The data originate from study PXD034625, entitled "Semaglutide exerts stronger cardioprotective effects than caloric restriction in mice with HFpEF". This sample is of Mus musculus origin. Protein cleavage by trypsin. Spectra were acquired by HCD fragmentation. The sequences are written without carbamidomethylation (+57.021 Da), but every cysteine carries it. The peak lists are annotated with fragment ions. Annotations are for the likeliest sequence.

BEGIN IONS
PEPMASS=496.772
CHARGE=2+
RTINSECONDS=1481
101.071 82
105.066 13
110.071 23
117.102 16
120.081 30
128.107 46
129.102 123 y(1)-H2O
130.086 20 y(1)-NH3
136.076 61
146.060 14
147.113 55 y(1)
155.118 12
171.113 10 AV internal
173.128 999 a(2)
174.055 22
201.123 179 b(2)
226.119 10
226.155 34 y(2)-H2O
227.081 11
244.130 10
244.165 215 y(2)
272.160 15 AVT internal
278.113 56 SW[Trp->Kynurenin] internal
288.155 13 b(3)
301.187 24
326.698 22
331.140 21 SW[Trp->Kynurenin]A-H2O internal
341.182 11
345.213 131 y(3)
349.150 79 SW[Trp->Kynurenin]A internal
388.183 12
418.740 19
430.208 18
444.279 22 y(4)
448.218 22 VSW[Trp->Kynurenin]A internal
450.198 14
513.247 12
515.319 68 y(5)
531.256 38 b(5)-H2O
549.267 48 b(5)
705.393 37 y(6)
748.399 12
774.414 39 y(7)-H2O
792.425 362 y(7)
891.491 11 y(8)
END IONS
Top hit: TVSW[Trp->Kynurenin]AVTPK 0.90
Modifications: oxidation to kynurenine on W4
Share of listed intensity explained: 84%
Bond coverage: 8 of 8
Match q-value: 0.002
Order not fixed by the main ion series: none